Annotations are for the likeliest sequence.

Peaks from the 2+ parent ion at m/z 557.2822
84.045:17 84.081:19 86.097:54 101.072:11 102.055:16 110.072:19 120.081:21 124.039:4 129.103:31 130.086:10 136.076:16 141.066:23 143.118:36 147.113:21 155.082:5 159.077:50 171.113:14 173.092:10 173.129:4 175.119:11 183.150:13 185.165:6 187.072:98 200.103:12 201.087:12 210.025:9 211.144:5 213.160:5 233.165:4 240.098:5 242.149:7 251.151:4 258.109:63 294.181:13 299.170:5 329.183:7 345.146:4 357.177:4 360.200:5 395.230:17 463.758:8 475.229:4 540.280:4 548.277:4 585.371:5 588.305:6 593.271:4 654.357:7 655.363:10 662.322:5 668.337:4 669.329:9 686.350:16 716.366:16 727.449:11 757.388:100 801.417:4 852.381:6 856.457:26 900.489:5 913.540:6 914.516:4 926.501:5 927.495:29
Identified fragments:
147.113  y1+
294.181  y2+
395.230  y3+
686.350  y5+
757.388  y6+
856.457  y7+
927.495  y8+
187.072  b2+
258.109  b3+
357.177  b4+
129.103  y1-H2O+
130.086  y1-NH3+
540.280  y4-H2O+
668.337  y5-H2O+
669.329  y5-NH3+
240.098  b3-H2O+
159.077  a2+
329.183  a4+
548.277  precursor-H2O++
143.118  int. AV-CO
171.113  int. AV
173.092  int. EA-CO
200.103  int. AQ
201.087  int. EA
242.149  int. AVA
299.170  int. VAQ
84.045  immonium E-H2O
84.081  immonium K-NH3
101.072  immonium Q
102.055  immonium E
120.081  immonium F
136.076  immonium Y
Likeliest peptide: GEAVAQYTFK, 99%
Modified residues: none
Precursor mass error: -0.3 ppm
Explained intensity: 71%

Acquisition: The sample under study is from Homo sapiens. Sample conditions: material: lung tissue; clinical group: adjacent non-malignant lung tissue; method: nanoLC-MS/MS, Q Exactive Plus, data-dependent, label-free. These are HCD spectra.